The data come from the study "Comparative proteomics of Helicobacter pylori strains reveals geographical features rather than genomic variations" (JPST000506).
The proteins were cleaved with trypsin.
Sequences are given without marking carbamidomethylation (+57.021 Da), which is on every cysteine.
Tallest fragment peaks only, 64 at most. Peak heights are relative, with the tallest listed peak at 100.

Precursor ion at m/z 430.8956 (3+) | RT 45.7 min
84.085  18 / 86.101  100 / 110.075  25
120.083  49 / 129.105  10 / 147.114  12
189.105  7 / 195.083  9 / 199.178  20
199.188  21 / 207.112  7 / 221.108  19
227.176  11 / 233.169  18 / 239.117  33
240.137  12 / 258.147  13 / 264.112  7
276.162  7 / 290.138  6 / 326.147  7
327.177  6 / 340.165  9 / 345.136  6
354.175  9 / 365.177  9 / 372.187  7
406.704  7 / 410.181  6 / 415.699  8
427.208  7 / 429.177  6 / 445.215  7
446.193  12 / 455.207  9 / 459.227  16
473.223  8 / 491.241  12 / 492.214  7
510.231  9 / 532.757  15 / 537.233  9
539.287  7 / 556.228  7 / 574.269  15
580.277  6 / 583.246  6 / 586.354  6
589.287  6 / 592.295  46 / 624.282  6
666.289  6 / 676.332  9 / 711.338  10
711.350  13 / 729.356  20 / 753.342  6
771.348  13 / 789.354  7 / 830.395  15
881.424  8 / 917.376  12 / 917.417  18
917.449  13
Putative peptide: ILFSTHTTNEK (0.99)
Mods: none
Share of listed intensity explained: 35%
Protein: Homoserine dehydrogenase (hom, P56429)
Neutral mass: 1289.665 Da
Residues the ladder does not order: T8-E10
Ion assignments:
m/z 120.083: imm. F
m/z 592.295: y5
m/z 729.356: y6
m/z 199.178: a2
m/z 917.417: y8
m/z 459.227: y8++
m/z 830.395: y7
m/z 532.757: y9++
m/z 258.147: y2-H2O
m/z 491.241: y4
m/z 147.114: y1
m/z 227.176: b2
m/z 711.338: y6-H2O
m/z 365.177: y6++
m/z 415.699: y7++
m/z 326.147: internal STH
m/z 372.187: y3-H2O
m/z 406.704: y7-H2O++
m/z 589.287: y10++